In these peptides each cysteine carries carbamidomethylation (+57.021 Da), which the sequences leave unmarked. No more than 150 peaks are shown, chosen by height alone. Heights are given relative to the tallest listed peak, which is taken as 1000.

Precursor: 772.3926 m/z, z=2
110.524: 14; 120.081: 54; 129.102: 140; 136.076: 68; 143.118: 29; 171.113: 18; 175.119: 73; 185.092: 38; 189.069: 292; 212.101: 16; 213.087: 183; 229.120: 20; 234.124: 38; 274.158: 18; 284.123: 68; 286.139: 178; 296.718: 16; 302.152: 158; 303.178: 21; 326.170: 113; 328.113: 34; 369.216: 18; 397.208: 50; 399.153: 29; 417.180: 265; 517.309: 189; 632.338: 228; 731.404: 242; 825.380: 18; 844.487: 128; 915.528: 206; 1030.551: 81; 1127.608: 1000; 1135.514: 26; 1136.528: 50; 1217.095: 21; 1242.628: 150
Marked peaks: 175.119 -> y1 | 303.178 -> y2 | 517.309 -> y4 | 632.338 -> y5 | 731.404 -> y6 | 844.487 -> y7 | 915.528 -> y8 | 1030.551 -> y9 | 1127.608 -> y10 | 1242.628 -> y11 | 189.069 -> b2 | 302.152 -> b3 | 417.180 -> b4 | 274.158 -> a3 | 143.118 -> internal-GI-CO | 171.113 -> internal-GI | 185.092 -> internal-DP-CO | 213.087 -> internal-DP | 229.120 -> internal-ID | 284.123 -> internal-PDA | 286.139 -> internal-GID | 326.170 -> internal-IDP | 328.113 -> internal-DPD | 397.208 -> internal-PDAL | 399.153 -> internal-DPDA
Top candidate: MGIDPDALVDTIQR (0.99)
Monoisotopic mass: 1542.7712 Da | Precursor error: -0.4 ppm | Matched intensity: 89% | Bond coverage: 11 of 13 | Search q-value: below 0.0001 | From protein: Uncharacterized protein (NVIE_017230, A0A060HS51) | Measured neutral mass: 1542.771 Da | Residues the ladder does not order: M1-G2, T11-I12

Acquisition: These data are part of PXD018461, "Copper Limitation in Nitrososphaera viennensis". Species of origin: Nitrososphaera viennensis EN76. Conditions of this sample: strain: EN76; material: cells; treatment: copper limitation (TETA chelator); time: 13 days; extract: TRIzol protein extract. Enzyme used for proteolysis: trypsin. The instrument used was Q Exactive Plus. Processing: isotope clusters collapsed and converted to charge 1; other peaks left as measured.